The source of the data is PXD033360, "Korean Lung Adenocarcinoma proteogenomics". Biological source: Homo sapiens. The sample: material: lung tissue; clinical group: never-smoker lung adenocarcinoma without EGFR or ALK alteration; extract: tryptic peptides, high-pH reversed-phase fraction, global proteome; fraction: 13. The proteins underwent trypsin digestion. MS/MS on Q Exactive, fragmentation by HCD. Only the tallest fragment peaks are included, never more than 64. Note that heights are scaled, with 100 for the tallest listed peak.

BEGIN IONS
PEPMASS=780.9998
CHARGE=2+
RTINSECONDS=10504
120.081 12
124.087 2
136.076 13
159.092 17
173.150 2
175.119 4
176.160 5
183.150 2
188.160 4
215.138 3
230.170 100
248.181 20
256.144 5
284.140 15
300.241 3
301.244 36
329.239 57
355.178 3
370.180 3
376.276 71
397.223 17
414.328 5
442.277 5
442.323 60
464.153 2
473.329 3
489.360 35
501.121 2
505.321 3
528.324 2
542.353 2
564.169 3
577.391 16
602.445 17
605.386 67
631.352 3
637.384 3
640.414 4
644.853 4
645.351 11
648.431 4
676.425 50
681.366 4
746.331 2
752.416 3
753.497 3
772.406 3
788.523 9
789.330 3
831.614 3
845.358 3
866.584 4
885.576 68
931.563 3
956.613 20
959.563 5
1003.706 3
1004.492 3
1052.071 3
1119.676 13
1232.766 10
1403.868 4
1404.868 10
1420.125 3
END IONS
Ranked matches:
#1 [TMT6plex]-VLYAPWLLK[TMT6plex], 0.99
Formula: C73[13C]8H127N13[15N]2O15
Residues the ladder does not order: none
Fragment matches: imm(Y) = 136.076 | imm(W) = 159.092 | tag ion = 230.170 | int PW-CO = 256.144 | int PW = 284.140 | a1 = 301.244 | b1 = 329.239 | int APW = 355.178 | y1 = 376.276 | int PWL = 397.223 | a2 = 414.328 | b2 = 442.323 | y2 = 489.360 | a3 = 577.391 | y3 = 602.445 | b3 = 605.386 | a4 = 648.431 | b4 = 676.425 | y4 = 788.523 | y5 = 885.576 | a6 = 931.563 | y6 = 956.613 | b6 = 959.563 | y7 = 1119.676 | y8 = 1232.766